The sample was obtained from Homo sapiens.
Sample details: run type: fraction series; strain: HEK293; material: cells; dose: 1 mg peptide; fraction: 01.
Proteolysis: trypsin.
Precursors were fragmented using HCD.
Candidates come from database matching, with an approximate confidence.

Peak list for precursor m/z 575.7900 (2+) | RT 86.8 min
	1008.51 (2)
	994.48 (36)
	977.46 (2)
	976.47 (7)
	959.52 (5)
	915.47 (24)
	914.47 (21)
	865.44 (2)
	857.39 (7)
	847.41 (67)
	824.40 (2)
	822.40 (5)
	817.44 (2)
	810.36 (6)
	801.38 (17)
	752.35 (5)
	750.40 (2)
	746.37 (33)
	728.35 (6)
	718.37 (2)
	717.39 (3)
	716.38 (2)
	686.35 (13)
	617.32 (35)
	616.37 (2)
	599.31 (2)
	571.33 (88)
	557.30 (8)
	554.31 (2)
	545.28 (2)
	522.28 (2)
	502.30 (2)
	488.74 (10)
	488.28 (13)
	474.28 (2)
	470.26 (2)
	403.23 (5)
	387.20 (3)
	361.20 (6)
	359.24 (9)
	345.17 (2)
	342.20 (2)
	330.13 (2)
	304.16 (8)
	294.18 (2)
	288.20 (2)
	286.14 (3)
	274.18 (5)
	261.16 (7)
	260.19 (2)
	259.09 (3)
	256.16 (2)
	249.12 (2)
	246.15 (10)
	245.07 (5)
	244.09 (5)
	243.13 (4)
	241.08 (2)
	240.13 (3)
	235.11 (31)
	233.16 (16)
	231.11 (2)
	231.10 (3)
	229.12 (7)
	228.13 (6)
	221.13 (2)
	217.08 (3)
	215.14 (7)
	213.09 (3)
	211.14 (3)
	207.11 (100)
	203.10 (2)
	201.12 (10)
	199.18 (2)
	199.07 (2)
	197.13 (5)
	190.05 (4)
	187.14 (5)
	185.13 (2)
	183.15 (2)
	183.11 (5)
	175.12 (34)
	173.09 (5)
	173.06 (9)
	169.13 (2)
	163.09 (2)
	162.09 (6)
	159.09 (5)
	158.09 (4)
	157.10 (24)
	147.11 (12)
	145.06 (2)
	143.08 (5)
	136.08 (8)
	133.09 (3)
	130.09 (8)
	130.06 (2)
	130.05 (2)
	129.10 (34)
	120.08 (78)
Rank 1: (+43.01)-LFTEEELAR - 99%
Modified residues: carbamylation on the N-terminus
Chemical formula: C50H79N13O18
Precursor mass error: -1.0 ppm
Cleavages seen: 8 of 8
Organism: Homo sapiens
Order not shown by the fragments: none
Fragment assignments:
mz,ion
120.08,immonium F
129.10,a1
157.10,b1
158.09,y1-NH3
175.12,y1
185.13,int. LA
203.10,int. TE-CO
213.09,int. TE-H2O
215.14,int. EL-CO
221.13,int. FT-CO
231.10,int. TE
241.08,int. EE-H2O
243.13,int. EL
246.15,y2
249.12,int. FT
259.09,int. EE
304.16,b2
359.24,y3
488.28,y4
488.74,y8-H2O++
599.31,y5-H2O
617.32,y5
728.35,y6-H2O
746.37,y6
847.41,y7
994.48,y8